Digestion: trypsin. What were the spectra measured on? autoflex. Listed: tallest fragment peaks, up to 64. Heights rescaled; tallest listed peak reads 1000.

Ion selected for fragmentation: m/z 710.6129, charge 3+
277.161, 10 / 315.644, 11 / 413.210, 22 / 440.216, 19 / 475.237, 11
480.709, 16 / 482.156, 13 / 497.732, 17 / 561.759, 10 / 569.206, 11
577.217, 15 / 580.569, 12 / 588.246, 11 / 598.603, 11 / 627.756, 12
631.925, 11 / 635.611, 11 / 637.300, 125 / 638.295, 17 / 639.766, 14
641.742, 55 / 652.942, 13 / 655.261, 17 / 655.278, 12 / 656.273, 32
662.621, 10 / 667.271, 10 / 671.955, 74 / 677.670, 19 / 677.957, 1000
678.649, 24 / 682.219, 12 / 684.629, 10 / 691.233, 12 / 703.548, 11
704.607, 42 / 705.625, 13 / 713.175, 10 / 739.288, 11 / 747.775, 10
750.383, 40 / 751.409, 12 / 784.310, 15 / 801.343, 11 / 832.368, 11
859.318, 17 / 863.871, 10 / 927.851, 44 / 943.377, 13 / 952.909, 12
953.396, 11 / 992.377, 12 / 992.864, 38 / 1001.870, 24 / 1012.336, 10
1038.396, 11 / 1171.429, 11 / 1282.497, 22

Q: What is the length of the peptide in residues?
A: It contains 17 residues.

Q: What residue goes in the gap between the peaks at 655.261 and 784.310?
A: Spacing 129.049 -> glutamate (E), residue mass 129.043.

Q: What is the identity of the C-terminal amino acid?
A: Lysine, i.e. K.

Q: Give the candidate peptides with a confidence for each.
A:
1. (pyro)-QEEEREQGS(ph)DEISHHEK, confident

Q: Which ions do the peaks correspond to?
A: 413.210 y3, 637.300 y5, 750.383 y6, 440.216 y7^2, 497.732 y8^2, 655.261 b5, 784.310 b6, 859.318 b14^2, 927.851 b15^2, 992.377 b16^2, 1038.396 b9-98, 577.217 b10-98^2, 1282.497 b11-98, 641.742 b11-98^2, 682.219 b11-17^2, 943.377 b16-98^2, 677.957 parent-98^3, 704.607 parent-18^3, 475.237 ISHH internal

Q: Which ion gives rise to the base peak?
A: Identity of m/z 677.957: parent-98^3 - the whole peptide after loss of phosphoric acid.

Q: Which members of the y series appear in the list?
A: y3, y5, y6, y7 and y8.

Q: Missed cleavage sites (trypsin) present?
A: The missed-cleavage count is 1, with no cut after R5.